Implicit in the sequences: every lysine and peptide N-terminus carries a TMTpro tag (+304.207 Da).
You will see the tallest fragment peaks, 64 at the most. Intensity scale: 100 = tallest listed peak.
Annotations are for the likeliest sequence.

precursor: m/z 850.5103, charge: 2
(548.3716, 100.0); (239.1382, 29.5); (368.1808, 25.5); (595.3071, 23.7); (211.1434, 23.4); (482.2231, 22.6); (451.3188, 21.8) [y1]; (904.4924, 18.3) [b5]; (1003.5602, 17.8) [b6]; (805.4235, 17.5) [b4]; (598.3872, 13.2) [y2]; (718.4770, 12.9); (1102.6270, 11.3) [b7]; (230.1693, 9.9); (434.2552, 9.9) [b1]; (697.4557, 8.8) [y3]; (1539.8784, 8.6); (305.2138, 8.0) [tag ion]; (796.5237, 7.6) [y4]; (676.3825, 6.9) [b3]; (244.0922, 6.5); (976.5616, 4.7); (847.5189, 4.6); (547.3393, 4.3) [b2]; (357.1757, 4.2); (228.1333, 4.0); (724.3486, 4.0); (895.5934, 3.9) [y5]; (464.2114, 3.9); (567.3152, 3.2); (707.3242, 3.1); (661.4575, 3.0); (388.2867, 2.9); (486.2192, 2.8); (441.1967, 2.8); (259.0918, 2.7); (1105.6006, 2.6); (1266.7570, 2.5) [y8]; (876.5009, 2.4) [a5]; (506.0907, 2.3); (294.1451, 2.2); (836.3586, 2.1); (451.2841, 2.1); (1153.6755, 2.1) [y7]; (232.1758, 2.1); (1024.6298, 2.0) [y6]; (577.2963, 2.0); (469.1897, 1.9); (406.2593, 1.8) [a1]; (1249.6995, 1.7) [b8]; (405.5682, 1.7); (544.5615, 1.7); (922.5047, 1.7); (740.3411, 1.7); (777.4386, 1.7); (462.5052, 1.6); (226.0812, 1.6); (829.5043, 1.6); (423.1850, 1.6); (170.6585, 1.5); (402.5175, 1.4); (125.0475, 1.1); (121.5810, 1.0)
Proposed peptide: ELEEVVVFK
Certainty: firm, 99%
Other candidates: nothing close
Molecular formula: C67[13C]14H132N12[15N]4O22; Precursor error: +0.4 ppm; Share of listed intensity explained: 32%; Bonds covered: 8 of 8; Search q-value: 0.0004; Source protein: Titin (Ttn, A2ASS6); Position in protein: 10777-10785

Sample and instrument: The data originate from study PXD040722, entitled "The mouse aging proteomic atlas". This sample is of Mus musculus origin. Recorded for this sample: strain: C57BL/6J; genotype: wild type; mixed in run: ages 6, 15, 24 and 30 months. Protease: trypsin. The experiment used Orbitrap Fusion Lumos as its mass spectrometer.